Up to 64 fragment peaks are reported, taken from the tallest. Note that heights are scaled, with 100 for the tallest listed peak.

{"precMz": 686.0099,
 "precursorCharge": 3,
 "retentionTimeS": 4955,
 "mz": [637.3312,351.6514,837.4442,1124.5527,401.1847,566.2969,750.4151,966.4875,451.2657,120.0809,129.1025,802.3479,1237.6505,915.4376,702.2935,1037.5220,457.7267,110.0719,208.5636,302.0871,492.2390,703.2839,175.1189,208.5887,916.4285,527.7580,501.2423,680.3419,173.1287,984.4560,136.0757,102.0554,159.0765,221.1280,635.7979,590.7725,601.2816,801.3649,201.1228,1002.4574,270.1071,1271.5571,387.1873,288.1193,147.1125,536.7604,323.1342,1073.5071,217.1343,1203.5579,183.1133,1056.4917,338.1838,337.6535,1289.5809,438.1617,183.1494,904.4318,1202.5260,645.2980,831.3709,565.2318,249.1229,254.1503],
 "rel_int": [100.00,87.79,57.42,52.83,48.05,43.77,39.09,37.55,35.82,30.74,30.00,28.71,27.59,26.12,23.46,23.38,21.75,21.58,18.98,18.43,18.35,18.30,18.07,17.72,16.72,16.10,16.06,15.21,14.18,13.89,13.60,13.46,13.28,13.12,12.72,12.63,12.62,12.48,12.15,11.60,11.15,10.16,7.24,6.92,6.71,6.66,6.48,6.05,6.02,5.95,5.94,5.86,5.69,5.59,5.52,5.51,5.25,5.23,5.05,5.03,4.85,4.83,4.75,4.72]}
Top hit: QPNDGAHVLSAESLADLYR [99%]
PTMs: none
Calculated monoisotopic mass: 2055.0021 Da
Explained intensity: 77%
Residues the ladder does not order: Q1-V8
Assigned peaks:
* 637.33 = y5
* 351.65 = b7-H2O++
* 837.44 = y7
* 1124.55 = y10
* 401.18 = b8-H2O++
* 566.30 = y4
* 750.42 = y6
* 966.49 = y8
* 451.27 = y3
* 802.35 = b8-NH3
* 1237.65 = y11
* 915.44 = b9-NH3
* 702.29 = b7-H2O
* 1037.52 = y9
* 457.73 = b9-H2O++
* 110.07 = imm. H
* 703.28 = b7-NH3
* 175.12 = y1
* 501.24 = b10-H2O++
* 680.34 = parent-NH3+++
* 173.13 = int LS-CO
* 136.08 = imm. Y
* 102.06 = imm. E
* 159.08 = int SA
* 601.28 = b12-H2O++
* 801.36 = b8-H2O
* 201.12 = int LS
* 1002.46 = b10-NH3
* 270.11 = int SAE-H2O
* 387.19 = int SLAD
* 288.12 = int SAE
* 536.76 = b11-H2O++
* 323.13 = b3-NH3
* 1073.51 = b11-NH3
* 183.11 = int LS-H2O
* 338.18 = y2
* 1289.58 = b13-NH3
* 438.16 = b4-NH3
* 1202.53 = b12-NH3
* 645.30 = b13-NH3++
* 565.23 = b6-H2O

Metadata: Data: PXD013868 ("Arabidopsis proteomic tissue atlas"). Organism of origin: Arabidopsis thaliana. Atlas of the proteome and phosphoproteome of 30 tissues of Arabidopsis thaliana Col-0, with protein complex profiling by size-exclusion chromatography in leaf, flower and root, and a seed protein chase experiment with cycloheximide or MG132 over 8 to 24 h. Each sample was deeply fractionated offline, so runs are fractions of samples. Experimental condition: strain: Columbia-0; genotype: wild type. The peptides come from proteins digested with trypsin. Instrument: Q Exactive HF; fragmentation: HCD.